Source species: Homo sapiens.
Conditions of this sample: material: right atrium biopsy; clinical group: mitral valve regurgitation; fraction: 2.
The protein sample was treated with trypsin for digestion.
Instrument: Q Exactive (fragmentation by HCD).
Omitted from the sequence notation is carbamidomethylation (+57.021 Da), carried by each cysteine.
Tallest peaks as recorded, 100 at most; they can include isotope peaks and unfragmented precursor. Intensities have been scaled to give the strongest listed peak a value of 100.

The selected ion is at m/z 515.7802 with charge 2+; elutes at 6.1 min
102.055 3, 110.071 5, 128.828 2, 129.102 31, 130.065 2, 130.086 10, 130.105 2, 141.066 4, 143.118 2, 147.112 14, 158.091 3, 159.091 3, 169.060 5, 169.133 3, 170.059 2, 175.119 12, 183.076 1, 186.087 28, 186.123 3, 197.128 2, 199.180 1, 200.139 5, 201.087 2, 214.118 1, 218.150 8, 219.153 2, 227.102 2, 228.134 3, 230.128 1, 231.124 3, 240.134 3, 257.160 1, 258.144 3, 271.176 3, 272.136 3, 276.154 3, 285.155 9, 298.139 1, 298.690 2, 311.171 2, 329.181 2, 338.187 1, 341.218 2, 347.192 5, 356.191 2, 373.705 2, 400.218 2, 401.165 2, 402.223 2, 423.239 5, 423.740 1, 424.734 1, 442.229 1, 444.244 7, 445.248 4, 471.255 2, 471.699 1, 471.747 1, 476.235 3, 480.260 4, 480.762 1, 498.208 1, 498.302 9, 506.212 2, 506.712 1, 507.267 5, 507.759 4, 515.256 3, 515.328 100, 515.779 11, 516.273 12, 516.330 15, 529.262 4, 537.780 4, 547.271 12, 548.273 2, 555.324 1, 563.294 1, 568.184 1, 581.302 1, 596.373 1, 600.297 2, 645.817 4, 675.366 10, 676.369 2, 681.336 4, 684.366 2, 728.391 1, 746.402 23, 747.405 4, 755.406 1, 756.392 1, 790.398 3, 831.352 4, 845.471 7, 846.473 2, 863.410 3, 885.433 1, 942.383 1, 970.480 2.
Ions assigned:
147.112: y1
276.154: y2
347.192: y3
476.235: y4
547.271: y5
675.366: y6
338.187: y6^2+
746.402: y7
373.705: y7^2+
845.471: y8
423.239: y8^2+
480.260: y9^2+
186.087: b2
285.155: b3
356.191: b4
555.324: b6
684.366: b7
755.406: b8
129.102: y1-H2O
130.086: y1-NH3
258.144: y2-H2O
329.181: y3-H2O
529.262: y5-H2O
728.391: y7-H2O
471.255: y9-H2O^2+
471.747: y9-NH3^2+
169.060: b2-NH3
158.091: a2
257.160: a3
507.267: p-NH3^2+
515.779: p^2+
183.076: int(AE-H2O)
186.123: int(NV-CO)
200.139: int(AK)
201.087: int(AE)
214.118: int(NV)
271.176: int(AKA)
400.218: int(AKAE)
401.165: int(AEAE)
102.055: immonium E
130.105: y1-H2O M+1
423.740: y8^2+ M+1
480.762: y9^2+ M+1
548.273: y5 M+1
676.369: y6 M+1
747.405: y7 M+1
846.473: y8 M+1
Possible peptides: {"ANVAKAEAEK": 0.99}
PTMs: none | Chemical formula: C43H75N13O16 | Calculated monoisotopic mass: 1029.5455 Da | Cleavages seen: 9 of 9 | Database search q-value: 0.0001 | From protein: Large ribosomal subunit protein bL12m (MRPL12, P52815) | Residues: 174-183 | Taxon: Homo sapiens